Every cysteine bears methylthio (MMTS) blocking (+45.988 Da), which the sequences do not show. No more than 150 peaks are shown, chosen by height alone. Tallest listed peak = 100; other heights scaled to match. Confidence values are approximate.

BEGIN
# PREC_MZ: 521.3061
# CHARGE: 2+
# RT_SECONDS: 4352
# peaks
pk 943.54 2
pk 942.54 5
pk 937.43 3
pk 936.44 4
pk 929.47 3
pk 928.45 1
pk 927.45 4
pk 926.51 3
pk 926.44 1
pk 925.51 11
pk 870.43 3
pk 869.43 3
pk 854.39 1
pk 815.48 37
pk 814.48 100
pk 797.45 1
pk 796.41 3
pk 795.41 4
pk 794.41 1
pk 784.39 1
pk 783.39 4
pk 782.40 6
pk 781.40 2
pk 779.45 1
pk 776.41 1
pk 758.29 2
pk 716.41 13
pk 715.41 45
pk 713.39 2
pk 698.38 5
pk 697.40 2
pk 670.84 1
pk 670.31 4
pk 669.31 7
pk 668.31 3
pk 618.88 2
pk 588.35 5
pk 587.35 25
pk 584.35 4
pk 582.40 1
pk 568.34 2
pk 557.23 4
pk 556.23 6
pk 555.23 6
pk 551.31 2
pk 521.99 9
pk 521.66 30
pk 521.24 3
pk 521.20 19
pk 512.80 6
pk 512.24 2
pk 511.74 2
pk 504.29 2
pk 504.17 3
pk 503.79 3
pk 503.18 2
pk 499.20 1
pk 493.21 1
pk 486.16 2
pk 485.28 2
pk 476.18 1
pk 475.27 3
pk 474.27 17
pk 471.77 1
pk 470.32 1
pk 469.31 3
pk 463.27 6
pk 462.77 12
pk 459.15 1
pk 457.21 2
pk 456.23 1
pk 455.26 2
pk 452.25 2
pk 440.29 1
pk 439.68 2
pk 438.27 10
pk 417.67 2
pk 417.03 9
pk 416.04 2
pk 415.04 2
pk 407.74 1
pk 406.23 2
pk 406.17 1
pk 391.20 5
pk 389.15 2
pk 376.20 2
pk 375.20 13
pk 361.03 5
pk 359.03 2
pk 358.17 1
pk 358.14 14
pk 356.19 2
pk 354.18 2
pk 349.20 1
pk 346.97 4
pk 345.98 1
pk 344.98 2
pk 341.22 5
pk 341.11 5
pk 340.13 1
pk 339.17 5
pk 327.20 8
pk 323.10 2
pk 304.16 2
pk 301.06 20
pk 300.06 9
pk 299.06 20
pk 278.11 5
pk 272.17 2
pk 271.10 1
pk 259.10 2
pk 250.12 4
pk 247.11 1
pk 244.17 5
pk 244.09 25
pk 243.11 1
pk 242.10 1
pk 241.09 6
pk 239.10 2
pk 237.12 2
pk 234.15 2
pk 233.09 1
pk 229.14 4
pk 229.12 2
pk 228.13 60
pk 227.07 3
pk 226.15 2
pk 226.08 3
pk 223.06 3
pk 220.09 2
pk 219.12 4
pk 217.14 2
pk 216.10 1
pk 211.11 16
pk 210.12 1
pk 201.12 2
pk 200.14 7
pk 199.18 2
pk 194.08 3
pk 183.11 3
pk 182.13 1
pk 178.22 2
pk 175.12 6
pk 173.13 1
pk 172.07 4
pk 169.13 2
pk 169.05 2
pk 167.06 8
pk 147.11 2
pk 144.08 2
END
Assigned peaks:
ion	m/z
y1	175.12
a2	200.14
b2-H2O	210.12
b2-NH3	211.11
b2	228.13
b2 iso1	229.14
y2	304.16
b3	327.20
int(VQL)	341.22
y6-H2O^2	349.20
int(QVQ)	356.19
y3-NH3	358.17
y3	375.20
y3 iso1	376.20
y7^2	407.74
int(VQLV)	440.29
b4	455.26
y8-H2O^2	462.77
y8-H2O^2 iso1	463.27
y8^2	471.77
y4	474.27
y4 iso1	475.27
p-NH3^2	512.80
b5-NH3	551.31
b5	568.34
y5	587.35
y5 iso1	588.35
y6-H2O	697.40
y6-NH3	698.38
y6	715.41
y6 iso1	716.41
y7-NH3	797.45
y7	814.48
y7 iso1	815.48
y8-NH3	925.51
y8-NH3 iso1	926.51
y8	942.54
y8 iso1	943.54
Putative peptide: VQVQLVAER, 0.99
Modifications: none
Formula: C45H80N14O14
Monoisotopic mass: 1040.5978 Da
Error: -0.2 ppm
Bonds covered: 8 of 8
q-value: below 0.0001
From protein: Kinesin-like protein KIF20B (Kif20b, Q80WE4)
Residues: 1091-1099
Measured neutral mass: 1040.598 Da
Probably mixed in: LDTEVNVPR (2+, m/z 521.78): b2 229.12, y2 272.17, y4 485.28, y5 584.35, y6 713.39, y8 929.47

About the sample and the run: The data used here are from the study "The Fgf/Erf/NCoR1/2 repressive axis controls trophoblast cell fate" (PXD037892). The sample is from Mus musculus. Enzymatic digestion was performed using trypsin. Ions fragmented via HCD.